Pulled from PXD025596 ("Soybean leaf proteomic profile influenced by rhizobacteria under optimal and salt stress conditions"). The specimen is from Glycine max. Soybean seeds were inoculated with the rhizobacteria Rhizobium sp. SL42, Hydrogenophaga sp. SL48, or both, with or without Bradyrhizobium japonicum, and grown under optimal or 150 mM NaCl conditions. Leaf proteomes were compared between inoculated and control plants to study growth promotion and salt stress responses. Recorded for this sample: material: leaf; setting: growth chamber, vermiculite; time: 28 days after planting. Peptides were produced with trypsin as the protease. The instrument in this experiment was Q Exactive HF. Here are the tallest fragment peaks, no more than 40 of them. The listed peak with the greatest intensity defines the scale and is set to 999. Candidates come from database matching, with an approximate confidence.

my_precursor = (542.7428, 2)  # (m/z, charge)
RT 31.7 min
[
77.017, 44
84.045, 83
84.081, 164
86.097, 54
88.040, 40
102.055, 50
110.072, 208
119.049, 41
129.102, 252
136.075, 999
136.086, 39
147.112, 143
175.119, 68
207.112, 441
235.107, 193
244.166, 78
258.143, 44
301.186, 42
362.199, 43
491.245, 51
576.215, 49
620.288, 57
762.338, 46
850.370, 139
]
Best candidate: YATEEESQK
Probability: 0.99
Mods: none | Elemental formula: C45H69N11O20 | Monoisotopic mass: 1083.4720 Da | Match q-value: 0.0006 | Precursor neutral mass: 1083.471 Da
Identified fragments:
mz,ion
147.112,y(1)+
362.199,y(3)+
491.245,y(4)+
620.288,y(5)+
850.370,y(7)+
235.107,b(2)+
129.102,y(1)-H2O+
258.143,y(2)-NH3+
207.112,a(2)+
84.045,E-H2O immonium
84.081,K-NH3 immonium
102.055,E immonium
136.075,Y immonium